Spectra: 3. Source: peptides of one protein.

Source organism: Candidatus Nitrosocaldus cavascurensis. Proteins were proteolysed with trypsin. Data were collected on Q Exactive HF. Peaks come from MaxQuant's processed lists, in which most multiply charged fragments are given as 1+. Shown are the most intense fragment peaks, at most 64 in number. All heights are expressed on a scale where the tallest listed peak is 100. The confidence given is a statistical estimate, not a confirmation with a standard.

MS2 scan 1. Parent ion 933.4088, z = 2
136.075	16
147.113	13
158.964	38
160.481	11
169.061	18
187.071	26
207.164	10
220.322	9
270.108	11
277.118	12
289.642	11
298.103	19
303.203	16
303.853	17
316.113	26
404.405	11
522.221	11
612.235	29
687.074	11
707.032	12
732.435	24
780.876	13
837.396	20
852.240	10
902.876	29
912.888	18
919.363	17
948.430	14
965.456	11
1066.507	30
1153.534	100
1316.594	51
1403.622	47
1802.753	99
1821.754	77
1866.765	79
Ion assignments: 136.075 imm(Y), 147.113 y1, 169.061 b2-18, 187.071 b2, 277.118 internal EF, 298.103 b3-18, 303.203 y3, 316.113 b3, 837.396 y7, 948.430 y8-17, 965.456 y8, 1066.507 y9, 1153.534 y10, 1316.594 y11, 1403.622 y12
Top candidate: EGEFSYSTQEEFEGVK
Certainty: 0.99
Other candidates: n/a

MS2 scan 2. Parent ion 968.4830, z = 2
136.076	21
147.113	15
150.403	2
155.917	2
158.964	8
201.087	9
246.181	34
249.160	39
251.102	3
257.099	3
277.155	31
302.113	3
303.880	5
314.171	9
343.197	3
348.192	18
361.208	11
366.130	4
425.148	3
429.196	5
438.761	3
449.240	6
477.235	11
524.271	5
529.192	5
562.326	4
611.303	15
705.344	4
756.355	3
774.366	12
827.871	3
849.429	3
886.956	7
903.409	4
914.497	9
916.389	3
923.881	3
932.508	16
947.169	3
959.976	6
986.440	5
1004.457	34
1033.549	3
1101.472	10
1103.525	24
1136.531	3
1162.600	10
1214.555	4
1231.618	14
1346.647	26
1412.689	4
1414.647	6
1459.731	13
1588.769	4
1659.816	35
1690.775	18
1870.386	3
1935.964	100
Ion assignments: 136.076 imm(Y), 147.113 y1, 201.087 internal AE, 246.181 y2, 249.160 a2, 251.102 internal YS, 277.155 b2, 314.171 internal LAE, 343.197 y3-18, 348.192 b3, 361.208 y3, 366.130 internal SYD, 429.196 internal AELD, 449.240 a4, 477.235 b4, 524.271 y4, 529.192 internal YSYD, 611.303 y5, 705.344 b6, 756.355 y6-18, 774.366 y6, 886.956 y15^2, 903.409 y7, 914.497 b8-18, 932.508 b8, 959.976 precursor-17^2, 986.440 y8-18, 1004.457 y8, 1033.549 b9, 1103.525 y9, 1162.600 b10, 1231.618 y10, 1346.647 y11, 1412.689 b12, 1459.731 y12, 1588.769 y13, 1659.816 y14, 1690.775 b14, 1935.964 precursor
Top candidate: YLAELDKVTEYSYDVK
Certainty: 0.99
Other candidates: n/a

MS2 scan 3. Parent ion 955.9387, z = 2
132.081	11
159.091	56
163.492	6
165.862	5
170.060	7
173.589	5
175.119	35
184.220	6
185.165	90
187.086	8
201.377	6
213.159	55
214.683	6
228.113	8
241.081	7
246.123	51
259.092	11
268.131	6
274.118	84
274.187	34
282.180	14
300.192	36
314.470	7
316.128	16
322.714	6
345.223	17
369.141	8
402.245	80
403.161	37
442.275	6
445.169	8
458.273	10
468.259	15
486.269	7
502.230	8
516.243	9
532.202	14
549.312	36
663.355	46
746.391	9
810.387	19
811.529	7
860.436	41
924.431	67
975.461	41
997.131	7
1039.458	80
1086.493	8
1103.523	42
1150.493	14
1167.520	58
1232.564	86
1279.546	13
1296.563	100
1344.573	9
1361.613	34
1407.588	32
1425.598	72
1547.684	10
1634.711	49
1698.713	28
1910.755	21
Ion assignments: 159.091 imm(W), 175.119 y1, 185.165 a2, 213.159 b2, 241.081 internal EE-18, 246.123 internal SW-28, 259.092 internal EE, 274.118 internal SW, 274.187 y2, 282.180 b3-18, 300.192 b3, 316.128 internal WE, 345.223 y3, 402.245 y4, 403.161 internal SWE, 445.169 internal WEE, 458.273 a4, 468.259 b4-18, 486.269 b4, 516.243 internal ISWE, 532.202 internal SWEE, 549.312 y5, 663.355 y6, 746.391 y7-64, 810.387 y7, 860.436 y8-64, 924.431 y8, 975.461 y9-64, 1039.458 y9, 1103.523 y10-64, 1150.493 y10-17, 1167.520 y10, 1232.564 y11-64, 1279.546 y11-17, 1296.563 y11, 1407.588 y12-18, 1425.598 y12, 1547.684 y13-64, 1634.711 y14-64, 1698.713 y14
Top candidate: VISWEEQDNM(+15.99)NFGAVR
Certainty: 0.99
Other candidates: n/a

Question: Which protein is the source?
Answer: Uncharacterized protein (NCAV_0122, A0A2K5ANV6).

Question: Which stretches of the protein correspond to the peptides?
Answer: YLAELDKVTEYSYDVK (335-350), EGEFSYSTQEEFEGVK (873-888), VISWEEQDNMNFGAVR (907-922).

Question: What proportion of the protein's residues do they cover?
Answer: Of the 939 residues in the protein, the peptides cover 48, or 5%.